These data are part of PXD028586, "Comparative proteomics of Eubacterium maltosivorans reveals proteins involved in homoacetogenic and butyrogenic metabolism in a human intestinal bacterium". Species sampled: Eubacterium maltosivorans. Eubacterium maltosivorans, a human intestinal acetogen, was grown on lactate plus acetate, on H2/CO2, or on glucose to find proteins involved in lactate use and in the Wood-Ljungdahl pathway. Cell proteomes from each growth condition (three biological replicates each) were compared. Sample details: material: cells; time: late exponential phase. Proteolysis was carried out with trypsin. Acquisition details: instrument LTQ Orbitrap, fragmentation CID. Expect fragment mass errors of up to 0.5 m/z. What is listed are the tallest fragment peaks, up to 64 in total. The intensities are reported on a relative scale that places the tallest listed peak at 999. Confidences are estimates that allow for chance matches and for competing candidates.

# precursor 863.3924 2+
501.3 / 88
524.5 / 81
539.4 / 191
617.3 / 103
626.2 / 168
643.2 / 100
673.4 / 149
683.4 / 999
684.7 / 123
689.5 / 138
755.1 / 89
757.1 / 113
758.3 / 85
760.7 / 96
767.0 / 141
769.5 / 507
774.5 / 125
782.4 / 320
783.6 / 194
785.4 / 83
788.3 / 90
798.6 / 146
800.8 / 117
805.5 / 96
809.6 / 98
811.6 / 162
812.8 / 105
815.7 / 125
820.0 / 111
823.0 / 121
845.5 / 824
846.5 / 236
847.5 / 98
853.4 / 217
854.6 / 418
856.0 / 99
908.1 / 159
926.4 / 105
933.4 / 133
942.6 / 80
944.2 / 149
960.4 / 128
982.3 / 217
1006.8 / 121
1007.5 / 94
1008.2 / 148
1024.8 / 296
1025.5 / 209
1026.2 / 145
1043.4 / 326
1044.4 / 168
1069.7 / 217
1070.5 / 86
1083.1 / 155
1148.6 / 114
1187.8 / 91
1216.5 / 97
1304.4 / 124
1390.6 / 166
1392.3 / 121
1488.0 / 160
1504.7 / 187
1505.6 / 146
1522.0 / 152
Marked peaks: y(5) at 539.4 | y(6) +S at 626.2 | y(7) +G at 683.4 | y(8) +V at 782.4 | y(9) +A at 853.4 | y(10) +E at 982.3 | y(12) +M[Oxidation]S at 1216.5 | y(14) +SS at 1390.6 | y(15)^2 +F at 769.5 | b(9) at 944.2 | b(10) +V at 1043.4 | b(9)-H2O at 926.4 | b(10)-H2O at 1025.5 | b(15)-H2O at 1504.7 | precursor-H2O^2 at 854.6 | b(10) M+1 at 1044.4 | b(15)-H2O M+1 at 1505.6
Leading candidate: TSFSSM[Oxidation]SEAVGSYTAGK
ID confidence: 0.99
Runners-up: n/a
Mods: oxidation on M6 | Molecular formula: C72H112N18O29S | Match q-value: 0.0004 | Protein: Dihydroxy-acid dehydratase (ilvD, A0A4P9C8D8) | Location: 155-171 | Organism: Eubacterium maltosivorans | Neutral mass: 1724.770 Da